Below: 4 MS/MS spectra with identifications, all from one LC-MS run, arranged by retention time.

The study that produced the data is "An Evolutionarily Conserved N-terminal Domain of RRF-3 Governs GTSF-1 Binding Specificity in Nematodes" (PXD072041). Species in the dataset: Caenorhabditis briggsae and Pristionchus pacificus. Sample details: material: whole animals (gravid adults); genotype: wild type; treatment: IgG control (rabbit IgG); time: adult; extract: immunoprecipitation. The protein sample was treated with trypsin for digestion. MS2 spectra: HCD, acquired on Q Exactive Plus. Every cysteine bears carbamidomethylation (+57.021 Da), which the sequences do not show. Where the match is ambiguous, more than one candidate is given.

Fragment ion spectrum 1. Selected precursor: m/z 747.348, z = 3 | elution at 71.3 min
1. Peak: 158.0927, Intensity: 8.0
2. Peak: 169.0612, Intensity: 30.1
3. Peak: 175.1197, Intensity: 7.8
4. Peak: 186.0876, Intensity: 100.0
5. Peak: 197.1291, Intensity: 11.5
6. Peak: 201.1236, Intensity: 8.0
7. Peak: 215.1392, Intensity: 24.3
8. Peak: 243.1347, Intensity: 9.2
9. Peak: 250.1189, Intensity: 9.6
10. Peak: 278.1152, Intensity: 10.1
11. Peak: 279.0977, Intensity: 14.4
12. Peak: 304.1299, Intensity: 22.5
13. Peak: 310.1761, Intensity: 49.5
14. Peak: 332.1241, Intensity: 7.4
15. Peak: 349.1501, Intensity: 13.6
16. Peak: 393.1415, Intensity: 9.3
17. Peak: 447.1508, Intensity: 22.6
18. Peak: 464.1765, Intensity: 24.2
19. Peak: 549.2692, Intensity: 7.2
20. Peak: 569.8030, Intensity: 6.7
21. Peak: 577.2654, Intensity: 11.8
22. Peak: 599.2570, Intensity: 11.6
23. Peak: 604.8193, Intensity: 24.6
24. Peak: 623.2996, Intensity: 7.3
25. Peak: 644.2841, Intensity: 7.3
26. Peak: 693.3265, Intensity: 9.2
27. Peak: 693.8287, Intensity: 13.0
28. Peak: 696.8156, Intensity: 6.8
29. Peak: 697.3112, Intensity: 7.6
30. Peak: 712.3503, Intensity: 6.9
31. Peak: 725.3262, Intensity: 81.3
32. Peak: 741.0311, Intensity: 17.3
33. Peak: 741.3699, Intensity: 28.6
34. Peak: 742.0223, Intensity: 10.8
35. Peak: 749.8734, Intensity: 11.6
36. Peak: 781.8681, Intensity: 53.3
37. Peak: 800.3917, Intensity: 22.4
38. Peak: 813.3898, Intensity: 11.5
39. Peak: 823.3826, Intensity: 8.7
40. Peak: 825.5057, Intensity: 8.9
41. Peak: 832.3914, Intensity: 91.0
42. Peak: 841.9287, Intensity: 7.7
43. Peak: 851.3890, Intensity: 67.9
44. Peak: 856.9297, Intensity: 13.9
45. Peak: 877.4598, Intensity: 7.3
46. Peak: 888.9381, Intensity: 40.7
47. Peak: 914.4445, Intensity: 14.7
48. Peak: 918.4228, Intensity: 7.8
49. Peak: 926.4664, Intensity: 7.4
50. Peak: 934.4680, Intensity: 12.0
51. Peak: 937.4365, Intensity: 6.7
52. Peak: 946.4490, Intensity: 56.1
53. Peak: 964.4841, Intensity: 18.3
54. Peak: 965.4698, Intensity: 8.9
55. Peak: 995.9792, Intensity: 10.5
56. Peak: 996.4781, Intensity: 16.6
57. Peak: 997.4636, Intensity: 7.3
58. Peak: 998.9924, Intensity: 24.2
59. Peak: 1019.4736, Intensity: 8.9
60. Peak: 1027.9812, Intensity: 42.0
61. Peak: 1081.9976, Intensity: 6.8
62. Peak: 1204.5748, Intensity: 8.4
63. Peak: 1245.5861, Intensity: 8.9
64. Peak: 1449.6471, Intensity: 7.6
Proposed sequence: ANYDLTLGM(+15.99)SGHLPNASGDYK (prob. 99%)
Species: Pristionchus pacificus
Peak identities: 158.0927 = a2; 169.0612 = b2-NH3; 186.0876 = b2; 197.1291 = int(LT-H2O); 215.1392 = int(LT); 250.1189 = int(NY-CO); 278.1152 = int(NY); 279.0977 = int(YD); 310.1761 = y2; 332.1241 = b3-NH3; 349.1501 = b3; 393.1415 = int(NYD); 447.1508 = b4-NH3; 464.1765 = b4; 549.2692 = a5; 577.2654 = b5; 623.2996 = y12^2; 693.3265 = y14-CH4SO^2; 693.8287 = y14-CH4SO^2 M+1; 696.8156 = y13^2; 697.3112 = y13^2 M+1; 725.3262 = y14^2; 749.8734 = y15-CH4SO^2; 781.8681 = y15^2; 800.3917 = y16-CH4SO^2; 823.3826 = y16-H2O^2; 832.3914 = y16^2; 851.3890 = y8; 856.9297 = y17-CH4SO^2; 888.9381 = y17^2; 914.4445 = y18-CH4SO^2; 937.4365 = y18-H2O^2; 946.4490 = y18^2; 964.4841 = y9; 995.9792 = y19-CH4SO^2; 996.4781 = y19-CH4SO^2 M+1; 1019.4736 = y19-NH3^2; 1027.9812 = y19^2; 1245.5861 = y12; 1449.6471 = y14

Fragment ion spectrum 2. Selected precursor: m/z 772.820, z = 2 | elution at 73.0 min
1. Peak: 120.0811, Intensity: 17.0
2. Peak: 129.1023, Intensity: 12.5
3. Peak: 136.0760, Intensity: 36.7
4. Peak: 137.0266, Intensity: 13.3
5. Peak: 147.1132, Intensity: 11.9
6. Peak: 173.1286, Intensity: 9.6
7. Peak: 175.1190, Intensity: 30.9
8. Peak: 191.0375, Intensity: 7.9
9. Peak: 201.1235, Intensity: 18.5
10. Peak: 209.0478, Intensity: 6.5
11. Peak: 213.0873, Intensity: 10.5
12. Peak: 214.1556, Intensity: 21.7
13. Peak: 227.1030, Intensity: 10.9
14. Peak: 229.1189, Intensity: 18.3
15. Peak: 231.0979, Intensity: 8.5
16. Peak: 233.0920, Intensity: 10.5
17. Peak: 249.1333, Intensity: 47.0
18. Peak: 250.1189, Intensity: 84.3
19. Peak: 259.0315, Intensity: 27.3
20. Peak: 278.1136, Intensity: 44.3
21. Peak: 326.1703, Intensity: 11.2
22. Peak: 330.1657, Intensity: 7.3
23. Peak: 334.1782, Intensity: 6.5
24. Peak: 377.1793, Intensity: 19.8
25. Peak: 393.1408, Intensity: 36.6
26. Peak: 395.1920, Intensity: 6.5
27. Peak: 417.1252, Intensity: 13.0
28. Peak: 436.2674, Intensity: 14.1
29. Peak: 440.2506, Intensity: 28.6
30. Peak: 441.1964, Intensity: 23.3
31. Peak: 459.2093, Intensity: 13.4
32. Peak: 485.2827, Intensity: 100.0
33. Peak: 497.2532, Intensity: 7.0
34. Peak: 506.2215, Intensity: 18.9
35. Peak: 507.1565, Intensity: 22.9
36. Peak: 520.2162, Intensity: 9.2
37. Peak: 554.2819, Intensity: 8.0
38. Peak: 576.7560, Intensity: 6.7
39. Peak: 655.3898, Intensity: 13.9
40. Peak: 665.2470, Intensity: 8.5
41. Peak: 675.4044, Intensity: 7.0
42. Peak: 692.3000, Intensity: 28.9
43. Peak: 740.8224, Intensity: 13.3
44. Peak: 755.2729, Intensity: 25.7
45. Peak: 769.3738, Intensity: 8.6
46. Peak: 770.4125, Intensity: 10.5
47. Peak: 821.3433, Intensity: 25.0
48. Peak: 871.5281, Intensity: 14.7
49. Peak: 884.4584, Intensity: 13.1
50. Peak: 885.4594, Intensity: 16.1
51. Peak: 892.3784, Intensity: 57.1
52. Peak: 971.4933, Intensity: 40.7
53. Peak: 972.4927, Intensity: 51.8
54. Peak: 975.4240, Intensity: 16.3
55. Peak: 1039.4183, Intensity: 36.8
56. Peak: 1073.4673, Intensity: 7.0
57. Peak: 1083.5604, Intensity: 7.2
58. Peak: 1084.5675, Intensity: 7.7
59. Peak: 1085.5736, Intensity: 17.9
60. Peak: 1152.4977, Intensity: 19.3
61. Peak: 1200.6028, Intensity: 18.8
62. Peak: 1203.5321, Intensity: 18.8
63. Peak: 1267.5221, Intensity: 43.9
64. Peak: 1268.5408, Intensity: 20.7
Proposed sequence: NYDLM(+15.99)AEWESDR (prob. 99%)
Species: Pristionchus pacificus
Peak identities: 136.0760 = imm. Y; 175.1190 = y1; 250.1189 = a2; 278.1136 = b2; 377.1793 = y3; 393.1408 = b3; 506.2215 = b4; 520.2162 = y8^2; 576.7560 = y9^2; 692.3000 = y5; 740.8224 = p-CH4SO^2; 821.3433 = y6; 892.3784 = y7; 975.4240 = b8-CH4SO; 1039.4183 = b8; 1152.4977 = y9; 1203.5321 = y10-CH4SO; 1267.5221 = y10
Likely interfering peptide: ETLDLSNDAVPNVR (2+, m/z 771.89): 231.0979 = b2; 459.2093 = b4; 485.2827 = y4; 655.3898 = y6; 770.4125 = y7; 884.4584 = y8; 971.4933 = y9; 1084.5675 = y10

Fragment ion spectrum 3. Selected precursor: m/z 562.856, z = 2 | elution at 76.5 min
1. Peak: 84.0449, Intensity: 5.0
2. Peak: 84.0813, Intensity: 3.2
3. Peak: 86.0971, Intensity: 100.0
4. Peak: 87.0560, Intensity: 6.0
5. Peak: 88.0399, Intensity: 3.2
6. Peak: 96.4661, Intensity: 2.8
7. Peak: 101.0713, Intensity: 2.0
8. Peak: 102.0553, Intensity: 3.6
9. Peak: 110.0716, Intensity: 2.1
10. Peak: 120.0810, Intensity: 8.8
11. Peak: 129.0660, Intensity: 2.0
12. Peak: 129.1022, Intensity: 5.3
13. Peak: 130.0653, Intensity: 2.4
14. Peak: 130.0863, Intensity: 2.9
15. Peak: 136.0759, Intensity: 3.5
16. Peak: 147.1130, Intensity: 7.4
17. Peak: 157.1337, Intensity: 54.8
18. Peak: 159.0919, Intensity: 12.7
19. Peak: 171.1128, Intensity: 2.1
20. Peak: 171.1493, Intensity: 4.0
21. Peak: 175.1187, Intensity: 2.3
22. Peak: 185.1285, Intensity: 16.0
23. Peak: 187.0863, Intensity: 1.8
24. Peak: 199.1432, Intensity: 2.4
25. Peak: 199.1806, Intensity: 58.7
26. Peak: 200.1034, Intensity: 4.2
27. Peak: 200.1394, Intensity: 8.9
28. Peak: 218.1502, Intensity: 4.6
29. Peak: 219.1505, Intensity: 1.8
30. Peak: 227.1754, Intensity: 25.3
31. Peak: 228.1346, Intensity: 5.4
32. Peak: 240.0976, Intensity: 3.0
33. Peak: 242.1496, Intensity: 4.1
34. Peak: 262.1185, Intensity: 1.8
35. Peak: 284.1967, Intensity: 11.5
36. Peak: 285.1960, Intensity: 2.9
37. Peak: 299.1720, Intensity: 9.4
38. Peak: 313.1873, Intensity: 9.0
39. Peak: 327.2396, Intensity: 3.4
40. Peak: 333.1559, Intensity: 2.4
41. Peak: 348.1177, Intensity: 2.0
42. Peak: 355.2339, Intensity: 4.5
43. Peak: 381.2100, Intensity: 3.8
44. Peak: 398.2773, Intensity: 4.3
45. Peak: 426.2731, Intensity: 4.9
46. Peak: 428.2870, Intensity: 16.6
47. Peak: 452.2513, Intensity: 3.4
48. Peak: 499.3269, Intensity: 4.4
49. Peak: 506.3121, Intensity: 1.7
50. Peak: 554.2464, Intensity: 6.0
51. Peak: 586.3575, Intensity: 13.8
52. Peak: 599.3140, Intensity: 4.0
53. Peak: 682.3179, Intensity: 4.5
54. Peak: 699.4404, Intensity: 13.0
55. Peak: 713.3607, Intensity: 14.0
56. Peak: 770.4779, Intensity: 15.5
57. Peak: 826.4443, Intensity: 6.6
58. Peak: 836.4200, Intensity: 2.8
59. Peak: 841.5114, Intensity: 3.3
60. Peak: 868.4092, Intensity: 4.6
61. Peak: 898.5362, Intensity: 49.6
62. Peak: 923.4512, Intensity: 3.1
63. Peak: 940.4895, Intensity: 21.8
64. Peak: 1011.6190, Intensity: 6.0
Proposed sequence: ILGAALSAPLAK (prob. 99%)
Peak identities: 84.0813 = imm. K-NH3; 86.0971 = imm. L/I; 101.0713 = int(GA-CO); 129.0660 = int(GA); 129.1022 = y1-H2O; 130.0863 = y1-NH3; 147.1130 = y1; 157.1337 = int(AL-CO); 171.1128 = int(LG); 185.1285 = int(AL); 199.1806 = a2; 200.1034 = int(GAA); 200.1394 = y2-H2O; 218.1502 = y2; 227.1754 = b2; 242.1496 = int(LGA); 284.1967 = b3; 313.1873 = int(LGAA); 327.2396 = a4; 355.2339 = b4; 398.2773 = a5; 426.2731 = b5; 428.2870 = y4; 499.3269 = y5; 506.3121 = y11^2; 586.3575 = y6; 699.4404 = y7; 770.4779 = y8; 841.5114 = y9; 898.5362 = y10; 1011.6190 = y11

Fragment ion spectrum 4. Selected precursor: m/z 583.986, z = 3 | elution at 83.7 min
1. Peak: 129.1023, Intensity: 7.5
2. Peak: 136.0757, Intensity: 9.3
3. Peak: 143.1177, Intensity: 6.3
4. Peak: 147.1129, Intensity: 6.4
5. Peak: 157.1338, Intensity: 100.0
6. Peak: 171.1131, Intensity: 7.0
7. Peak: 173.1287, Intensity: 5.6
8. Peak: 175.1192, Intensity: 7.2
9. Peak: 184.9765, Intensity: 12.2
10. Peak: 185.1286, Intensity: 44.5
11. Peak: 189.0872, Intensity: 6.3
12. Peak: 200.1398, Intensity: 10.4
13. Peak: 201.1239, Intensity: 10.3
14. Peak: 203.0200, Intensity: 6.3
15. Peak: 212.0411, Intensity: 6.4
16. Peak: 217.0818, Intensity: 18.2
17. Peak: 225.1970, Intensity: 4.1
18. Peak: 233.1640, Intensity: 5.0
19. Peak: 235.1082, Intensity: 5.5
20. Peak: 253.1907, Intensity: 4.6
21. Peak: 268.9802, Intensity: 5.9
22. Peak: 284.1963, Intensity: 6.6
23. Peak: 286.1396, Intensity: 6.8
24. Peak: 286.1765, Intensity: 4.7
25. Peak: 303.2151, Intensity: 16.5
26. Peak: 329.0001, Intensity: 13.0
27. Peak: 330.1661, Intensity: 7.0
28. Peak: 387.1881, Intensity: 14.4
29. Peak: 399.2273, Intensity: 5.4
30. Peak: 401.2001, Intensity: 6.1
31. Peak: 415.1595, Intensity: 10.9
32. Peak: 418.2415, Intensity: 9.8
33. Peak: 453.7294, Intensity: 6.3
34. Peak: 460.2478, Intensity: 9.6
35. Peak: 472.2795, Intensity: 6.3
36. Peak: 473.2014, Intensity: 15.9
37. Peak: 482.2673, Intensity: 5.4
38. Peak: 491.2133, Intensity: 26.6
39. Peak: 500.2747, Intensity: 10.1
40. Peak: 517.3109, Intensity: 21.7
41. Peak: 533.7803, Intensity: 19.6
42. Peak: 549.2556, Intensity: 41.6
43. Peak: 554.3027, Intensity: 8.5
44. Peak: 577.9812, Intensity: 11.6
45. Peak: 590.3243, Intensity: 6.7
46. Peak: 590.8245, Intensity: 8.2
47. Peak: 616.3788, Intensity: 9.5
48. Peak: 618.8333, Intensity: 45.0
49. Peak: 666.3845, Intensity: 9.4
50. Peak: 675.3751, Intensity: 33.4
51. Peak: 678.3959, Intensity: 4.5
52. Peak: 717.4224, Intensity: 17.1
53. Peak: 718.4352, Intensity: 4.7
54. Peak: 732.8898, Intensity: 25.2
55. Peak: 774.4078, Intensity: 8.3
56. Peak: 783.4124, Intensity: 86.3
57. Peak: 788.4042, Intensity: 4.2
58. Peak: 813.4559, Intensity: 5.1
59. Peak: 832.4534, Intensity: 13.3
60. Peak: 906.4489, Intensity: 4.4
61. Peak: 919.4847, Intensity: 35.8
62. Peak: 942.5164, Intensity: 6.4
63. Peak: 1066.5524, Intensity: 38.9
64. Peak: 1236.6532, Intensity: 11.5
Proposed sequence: ALTDLGLFSDTVVDRK (prob. 99%)
Species: Pristionchus pacificus
Peak identities: 129.1023 = y1-H2O; 143.1177 = int(LG-CO); 147.1129 = y1; 157.1338 = a2; 171.1131 = int(LG); 173.1287 = int(TV-CO); 185.1286 = b2; 189.0872 = int(TD-CO); 201.1239 = int(TV); 217.0818 = int(TD); 235.1082 = int(FS); 284.1963 = int(LGL); 286.1396 = int(DLG); 286.1765 = b3; 303.2151 = y2; 330.1661 = int(LTD); 387.1881 = int(TDLG); 399.2273 = int(DLGL); 401.2001 = b4; 418.2415 = y3; 460.2478 = y8^2; 517.3109 = y4; 533.7803 = y9^2; 577.9812 = p-H2O^3; 590.3243 = y10^2; 590.8245 = y10^2 M+1; 616.3788 = y5; 618.8333 = y11^2; 666.3845 = b7-H2O; 675.3751 = y12^2; 717.4224 = y6; 732.8898 = y13^2; 774.4078 = y14-H2O^2; 783.4124 = y14^2; 813.4559 = b8-H2O; 832.4534 = y7; 919.4847 = y8; 1066.5524 = y9; 1236.6532 = y11